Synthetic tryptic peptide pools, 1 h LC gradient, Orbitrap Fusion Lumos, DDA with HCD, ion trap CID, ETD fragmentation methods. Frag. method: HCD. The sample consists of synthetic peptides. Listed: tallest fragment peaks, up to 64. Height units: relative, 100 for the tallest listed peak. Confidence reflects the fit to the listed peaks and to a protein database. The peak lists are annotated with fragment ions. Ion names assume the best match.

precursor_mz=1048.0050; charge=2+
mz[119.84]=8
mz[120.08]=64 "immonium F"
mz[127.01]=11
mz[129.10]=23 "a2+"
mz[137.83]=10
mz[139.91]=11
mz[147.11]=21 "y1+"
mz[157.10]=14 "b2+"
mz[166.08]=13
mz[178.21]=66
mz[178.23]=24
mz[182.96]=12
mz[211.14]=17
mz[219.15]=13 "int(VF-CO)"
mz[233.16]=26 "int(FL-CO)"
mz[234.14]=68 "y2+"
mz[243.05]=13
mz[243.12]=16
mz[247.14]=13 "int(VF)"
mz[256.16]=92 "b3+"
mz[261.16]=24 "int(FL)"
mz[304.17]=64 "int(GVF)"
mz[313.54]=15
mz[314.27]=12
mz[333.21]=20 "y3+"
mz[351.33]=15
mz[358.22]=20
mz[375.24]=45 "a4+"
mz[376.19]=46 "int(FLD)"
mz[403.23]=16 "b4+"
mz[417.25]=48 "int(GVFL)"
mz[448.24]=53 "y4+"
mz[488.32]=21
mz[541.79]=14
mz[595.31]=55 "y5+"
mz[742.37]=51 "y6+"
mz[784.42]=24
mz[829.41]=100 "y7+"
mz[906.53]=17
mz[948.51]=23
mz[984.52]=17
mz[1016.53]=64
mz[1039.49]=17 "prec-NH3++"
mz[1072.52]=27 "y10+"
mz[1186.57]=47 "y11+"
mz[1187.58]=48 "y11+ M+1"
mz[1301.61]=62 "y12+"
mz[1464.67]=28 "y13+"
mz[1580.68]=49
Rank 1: VGVFLDYDNGSVSFFDVSK [99%]
Modified residues: none; Formula: C97H139N21O31; Theoretical neutral mass: 2093.9946 Da; Precursor error: +0.4 ppm; Explained intensity: 69%; Cleavages seen: 14 of 18; Observed mass: 2093.995 Da; Order not shown by the fragments: V1-G2, L5-D6, G10-V12